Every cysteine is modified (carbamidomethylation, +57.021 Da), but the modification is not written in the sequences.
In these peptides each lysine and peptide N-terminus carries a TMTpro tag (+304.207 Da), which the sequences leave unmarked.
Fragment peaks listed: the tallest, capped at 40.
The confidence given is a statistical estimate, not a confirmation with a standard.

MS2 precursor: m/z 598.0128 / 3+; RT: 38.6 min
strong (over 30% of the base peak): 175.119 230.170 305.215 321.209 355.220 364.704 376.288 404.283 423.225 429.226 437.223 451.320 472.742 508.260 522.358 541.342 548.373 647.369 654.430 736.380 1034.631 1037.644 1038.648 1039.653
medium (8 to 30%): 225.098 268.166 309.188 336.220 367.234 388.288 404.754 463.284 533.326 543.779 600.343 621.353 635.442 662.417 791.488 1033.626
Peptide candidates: {"STQDHAAAAIAK": "99%"}
Elemental formula: C65[13C]14H132N18[15N]4O24
Calculated mass: 1791.0136 Da
Precursor error: +1.7 ppm
Explained intensity: 31%
Backbone bonds with an ion: 9 of 11
Organism: Rattus norvegicus
Measured neutral mass: 1791.017 Da
Order taken from the database: S1-Q3
Peaks accounted for:
mz,ion
305.22,cleaved tag
437.22,b5^2+
451.32,y1
472.74,b6^2+
508.26,b7^2+
522.36,y2
543.78,b8^2+
621.35,b3
635.44,y3
736.38,b4

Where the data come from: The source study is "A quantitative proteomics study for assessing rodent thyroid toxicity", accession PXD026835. Sample organism: Rattus norvegicus. Male Wistar rats were fed the direct thyroid toxicant propylthiouracil or the indirect toxicant phenytoin at two doses for 2 or 4 weeks, or 4 weeks plus 2 weeks recovery, with vehicle-diet controls, to study thyroid toxicity by multi-omics. Liver and thyroid proteomes were measured in TMTpro 16-plex mixes, each combining treatment groups, controls and a pooled reference. The runs here are the two fractions of one liver TMT mix. Enzyme used for proteolysis: trypsin. The peptide ions were fragmented by HCD; the mass spectrometer was Q Exactive HF.